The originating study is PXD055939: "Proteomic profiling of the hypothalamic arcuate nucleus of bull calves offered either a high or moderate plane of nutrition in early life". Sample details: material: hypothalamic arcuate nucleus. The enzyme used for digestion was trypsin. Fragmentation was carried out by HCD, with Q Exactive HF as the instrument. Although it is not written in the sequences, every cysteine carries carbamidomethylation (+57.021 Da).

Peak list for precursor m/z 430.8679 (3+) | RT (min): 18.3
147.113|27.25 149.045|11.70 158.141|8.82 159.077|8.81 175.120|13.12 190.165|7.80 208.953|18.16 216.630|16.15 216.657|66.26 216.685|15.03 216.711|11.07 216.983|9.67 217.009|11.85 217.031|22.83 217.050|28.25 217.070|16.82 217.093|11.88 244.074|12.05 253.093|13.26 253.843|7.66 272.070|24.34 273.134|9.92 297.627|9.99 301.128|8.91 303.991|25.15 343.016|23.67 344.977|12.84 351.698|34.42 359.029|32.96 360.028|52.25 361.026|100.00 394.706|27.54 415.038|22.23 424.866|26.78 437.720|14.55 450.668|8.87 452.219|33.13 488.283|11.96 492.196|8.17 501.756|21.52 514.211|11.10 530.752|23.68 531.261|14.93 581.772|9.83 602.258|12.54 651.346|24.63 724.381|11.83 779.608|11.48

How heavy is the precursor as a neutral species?
1289.582 Da [(m/z − 1.00728) × 3].

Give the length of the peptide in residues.
Length: 10 residues.

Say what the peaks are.
147.11: y1; 272.07: b2-NH3; 394.71: y6++; 424.87: parent-H2O+++; 450.67: b7-NH3++; 452.22: y7++; 488.28: y4; 501.76: y8++; 514.21: b8-H2O++; 581.77: y9++; 651.35: y5

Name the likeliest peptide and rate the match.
{"QCVDHYNQVK": "99%"}

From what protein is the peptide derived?
NADH dehydrogenase [ubiquinone] 1 alpha subcomplex subunit 10, mitochondrial (NDUFA10, P34942), residues 170 to 179.

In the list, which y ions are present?
y1, y4, y5, y6, y7, y8 and y9.

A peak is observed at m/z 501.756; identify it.
The identity of the m/z 501.756 peak is y8++: the last 8 residues (VDHYNQVK), charge 2+.

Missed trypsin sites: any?
None present.